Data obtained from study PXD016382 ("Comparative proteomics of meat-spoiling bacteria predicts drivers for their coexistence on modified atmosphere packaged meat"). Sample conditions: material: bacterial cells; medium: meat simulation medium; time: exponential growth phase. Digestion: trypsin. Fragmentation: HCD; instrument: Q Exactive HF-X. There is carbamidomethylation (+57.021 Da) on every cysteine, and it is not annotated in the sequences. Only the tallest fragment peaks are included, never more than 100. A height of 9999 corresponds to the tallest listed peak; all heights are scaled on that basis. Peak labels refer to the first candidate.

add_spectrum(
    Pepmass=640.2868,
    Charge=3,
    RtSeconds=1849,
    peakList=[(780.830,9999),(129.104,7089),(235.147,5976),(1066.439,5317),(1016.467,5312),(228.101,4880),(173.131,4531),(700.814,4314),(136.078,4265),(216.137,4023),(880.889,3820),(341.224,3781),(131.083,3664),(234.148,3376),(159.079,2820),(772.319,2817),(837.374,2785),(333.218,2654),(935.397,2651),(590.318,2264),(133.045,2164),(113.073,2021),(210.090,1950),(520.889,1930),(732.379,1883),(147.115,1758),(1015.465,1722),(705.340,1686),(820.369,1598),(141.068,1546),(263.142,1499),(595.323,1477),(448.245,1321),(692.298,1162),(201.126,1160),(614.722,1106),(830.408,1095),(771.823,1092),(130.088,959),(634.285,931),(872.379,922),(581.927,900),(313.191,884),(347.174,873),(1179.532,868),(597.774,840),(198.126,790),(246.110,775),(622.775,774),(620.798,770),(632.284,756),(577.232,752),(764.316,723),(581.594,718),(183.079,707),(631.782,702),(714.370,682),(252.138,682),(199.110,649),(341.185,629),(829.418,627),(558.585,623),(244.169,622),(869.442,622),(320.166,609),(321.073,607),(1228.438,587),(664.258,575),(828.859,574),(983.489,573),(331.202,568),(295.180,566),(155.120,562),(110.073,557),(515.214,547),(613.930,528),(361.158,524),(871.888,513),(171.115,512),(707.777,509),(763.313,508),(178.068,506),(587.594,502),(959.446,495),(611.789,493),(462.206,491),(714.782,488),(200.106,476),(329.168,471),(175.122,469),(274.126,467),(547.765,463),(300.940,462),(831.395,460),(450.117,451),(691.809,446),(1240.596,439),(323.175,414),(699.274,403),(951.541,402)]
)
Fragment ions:
y1 +K: 147.115
y2 +S: 234.148
y3 +V: 333.218
y4 +D: 448.245
y5 +F: 595.323
y6 +H: 732.379
y7 +H: 869.442
y8 +N: 983.489
y10 +EQ: 1240.596
y10^2+: 620.798
y11^2+ +C: 700.814
y12^2+ +C: 780.830
y13^2+ +L: 837.374
y13^3+: 558.585
y14^2+ +S: 880.889
y14^3+: 587.594
b2 +GT: 159.079
b3 +S: 246.110
y1-H2O: 129.104
y1-NH3: 130.088
y2-H2O: 216.137
y6-H2O: 714.370
y9-NH3^2+: 547.765
y10-H2O^2+: 611.789
y11-H2O^2+: 691.809
y11-NH3^2+: 692.298
y12-H2O^2+: 771.823
y12-NH3^2+: 772.319
y13-NH3^2+: 828.859
y14-H2O^2+: 871.888
y14-NH3^2+: 872.379
b2-H2O: 141.068
b3-H2O: 228.101
b4-H2O: 341.185
a2: 131.083
parent-H2O^3+: 634.285
int SL-CO: 173.131
int SL: 201.126
int LC: 274.126
int CC: 321.073
int SLC: 361.158
int CCE: 450.117
int TSLC: 462.206
Imm-H: 110.073
Imm-C(cam): 133.045
Candidate: GTSLCCEQNHHFDVSK
Assignment confidence: confident
Elemental formula: C78H119N25O28S2
Calculated monoisotopic mass: 1917.8098 Da
Precursor error: +15.0 ppm
Explained intensity: 55%
Cleavages seen: 13 of 15
Protein: 50S rRNA methyltransferase (CKN69_08565, A0A7Z8CY20)
Position in protein: 32-47